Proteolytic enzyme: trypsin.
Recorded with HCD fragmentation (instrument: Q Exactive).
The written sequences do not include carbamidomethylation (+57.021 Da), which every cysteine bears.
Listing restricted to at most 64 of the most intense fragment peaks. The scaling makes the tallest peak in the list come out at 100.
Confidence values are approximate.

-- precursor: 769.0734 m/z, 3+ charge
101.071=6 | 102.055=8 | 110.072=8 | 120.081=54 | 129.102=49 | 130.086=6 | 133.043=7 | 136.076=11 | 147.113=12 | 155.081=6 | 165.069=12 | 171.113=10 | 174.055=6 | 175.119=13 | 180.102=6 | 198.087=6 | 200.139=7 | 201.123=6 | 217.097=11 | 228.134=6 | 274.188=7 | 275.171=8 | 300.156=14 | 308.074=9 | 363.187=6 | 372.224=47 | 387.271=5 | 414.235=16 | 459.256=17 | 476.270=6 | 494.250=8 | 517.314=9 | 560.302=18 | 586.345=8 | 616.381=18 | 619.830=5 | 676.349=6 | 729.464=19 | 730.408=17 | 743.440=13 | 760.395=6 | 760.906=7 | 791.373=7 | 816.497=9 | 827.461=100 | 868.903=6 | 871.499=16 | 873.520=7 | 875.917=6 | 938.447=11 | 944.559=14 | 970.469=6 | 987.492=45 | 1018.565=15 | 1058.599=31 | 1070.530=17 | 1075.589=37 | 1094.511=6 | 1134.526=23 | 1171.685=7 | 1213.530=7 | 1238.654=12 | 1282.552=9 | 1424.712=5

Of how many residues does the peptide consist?
It contains 23 residues.

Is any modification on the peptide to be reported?
Yes, specifically oxidation on M13.

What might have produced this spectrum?
GAIKFVLSGANIM(ox)CPGLTSPGAK
Posterior probability: 99%
Other possibilities: n/a

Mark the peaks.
{"y1": 147.113, "y3": 275.171, "y4": 372.224, "y5": 459.256, "y6": 560.302, "y8": 730.408, "y9": 827.461, "y9^2": 414.235, "y10": 987.492, "y10^2": 494.250, "y11": 1134.526, "b5": 517.314, "b6": 616.381, "b7": 729.464, "b8": 816.497, "b9": 873.520, "b10": 944.559, "b11": 1058.599, "b12": 1171.685, "b12^2": 586.345, "y1-H2O": 129.102, "y1-NH3": 130.086, "y2-H2O": 200.139, "y2-NH3": 201.123, "y10-NH3": 970.469, "y11-CH4SO": 1070.530, "a2": 101.071, "PG internal": 155.081, "GL internal": 171.113, "NI internal": 228.134, "M(ox)C internal": 308.074, "F immonium": 120.081, "C(cam) immonium": 133.043}

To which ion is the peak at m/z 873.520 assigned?
The peak at m/z 873.520 belongs to b9, i.e. the first 9 residues (GAIKFVLSG), charge 1+.